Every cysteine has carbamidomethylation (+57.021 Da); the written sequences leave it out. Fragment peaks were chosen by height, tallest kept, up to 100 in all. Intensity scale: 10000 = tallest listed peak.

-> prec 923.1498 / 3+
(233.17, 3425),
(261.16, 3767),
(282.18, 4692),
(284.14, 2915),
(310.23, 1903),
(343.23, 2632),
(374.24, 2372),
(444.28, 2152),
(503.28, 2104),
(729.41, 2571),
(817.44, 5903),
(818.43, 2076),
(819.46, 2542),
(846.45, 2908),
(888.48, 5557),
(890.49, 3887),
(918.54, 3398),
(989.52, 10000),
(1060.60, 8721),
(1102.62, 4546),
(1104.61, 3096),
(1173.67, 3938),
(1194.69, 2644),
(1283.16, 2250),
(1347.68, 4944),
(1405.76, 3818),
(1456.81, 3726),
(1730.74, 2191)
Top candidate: VSLLLTNTFDLEDGFLTASNLEQVK [0.90]
Modifications: none | Precursor error: -1.9 ppm | Bond coverage: 5 of 24 | Protein's organism: Homo sapiens | Observed mass: 2766.428 Da
Identified fragments: y9+ at 989.52, y7+ at 817.44, y8+ at 888.48, b3-H2O+ at 282.18, y3+ at 374.24, y4+ at 503.28

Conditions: Taxonomy: Homo sapiens. The protease used was trypsin. Note that the instrument was Orbitrap Fusion Lumos.